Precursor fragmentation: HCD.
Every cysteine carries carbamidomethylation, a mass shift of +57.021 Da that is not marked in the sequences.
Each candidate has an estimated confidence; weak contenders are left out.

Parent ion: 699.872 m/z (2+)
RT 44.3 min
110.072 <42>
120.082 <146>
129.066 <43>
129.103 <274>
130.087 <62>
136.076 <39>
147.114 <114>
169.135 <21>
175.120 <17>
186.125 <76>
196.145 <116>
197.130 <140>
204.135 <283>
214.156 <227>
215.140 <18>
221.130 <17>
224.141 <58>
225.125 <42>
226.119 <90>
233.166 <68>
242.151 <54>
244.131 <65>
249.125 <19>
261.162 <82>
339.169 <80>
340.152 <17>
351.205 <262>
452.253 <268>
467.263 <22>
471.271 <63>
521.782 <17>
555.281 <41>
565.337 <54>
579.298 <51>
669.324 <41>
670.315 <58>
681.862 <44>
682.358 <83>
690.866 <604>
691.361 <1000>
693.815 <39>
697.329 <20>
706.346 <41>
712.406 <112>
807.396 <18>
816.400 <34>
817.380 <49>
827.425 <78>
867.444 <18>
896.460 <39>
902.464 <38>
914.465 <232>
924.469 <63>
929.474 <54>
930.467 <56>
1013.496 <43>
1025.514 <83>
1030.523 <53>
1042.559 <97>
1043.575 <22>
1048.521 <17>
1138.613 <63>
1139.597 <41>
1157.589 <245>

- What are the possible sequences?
  QIDKSDFITFGK
Est. probability: 99%

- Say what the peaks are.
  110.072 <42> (unknown)
120.082 <146> (immonium F)
129.066 <43> (unknown)
129.103 <274> (y1-H2O)
130.087 <62> (y1-NH3)
136.076 <39> (unknown)
147.114 <114> (y1)
169.135 <21> (unknown)
175.120 <17> (unknown)
186.125 <76> (y2-H2O)
196.145 <116> (unknown)
197.130 <140> (internal IT-H2O)
204.135 <283> (y2)
214.156 <227> (a2)
215.140 <18> (internal IT)
221.130 <17> (internal TF-CO)
224.141 <58> (b2-H2O)
225.125 <42> (b2-NH3)
226.119 <90> (unknown)
233.166 <68> (internal FI-CO)
242.151 <54> (b2)
244.131 <65> (internal DK)
249.125 <19> (internal TF)
261.162 <82> (internal FI)
339.169 <80> (b3-H2O)
340.152 <17> (b3-NH3)
351.205 <262> (y3)
452.253 <268> (y4)
467.263 <22> (b4-H2O)
471.271 <63> (unknown)
521.782 <17> (y9 2+)
555.281 <41> (b5-NH3)
565.337 <54> (y5)
579.298 <51> (y10 2+)
669.324 <41> (b6-H2O)
670.315 <58> (unknown)
681.862 <44> (unknown)
682.358 <83> (unknown)
690.866 <604> (precursor-H2O 2+)
691.361 <1000> (precursor-NH3 2+)
693.815 <39> (unknown)
697.329 <20> (unknown)
706.346 <41> (unknown)
712.406 <112> (y6)
807.396 <18> (unknown)
816.400 <34> (b7-H2O)
817.380 <49> (b7-NH3)
827.425 <78> (unknown)
867.444 <18> (unknown)
896.460 <39> (y8-H2O)
902.464 <38> (unknown)
914.465 <232> (y8)
924.469 <63> (unknown)
929.474 <54> (b8-H2O)
930.467 <56> (b8-NH3)
1013.496 <43> (unknown)
1025.514 <83> (unknown)
1030.523 <53> (b9-H2O)
1042.559 <97> (y9)
1043.575 <22> (unknown)
1048.521 <17> (unknown)
1138.613 <63> (unknown)
1139.597 <41> (unknown)
1157.589 <245> (y10)

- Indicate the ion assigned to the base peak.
  For m/z 691.361, the assignment is precursor-NH3 2+: the whole peptide after loss of ammonia.

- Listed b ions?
  b2.

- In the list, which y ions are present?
  y1, y2, y3, y4, y5, y6, y8, y9 and y10.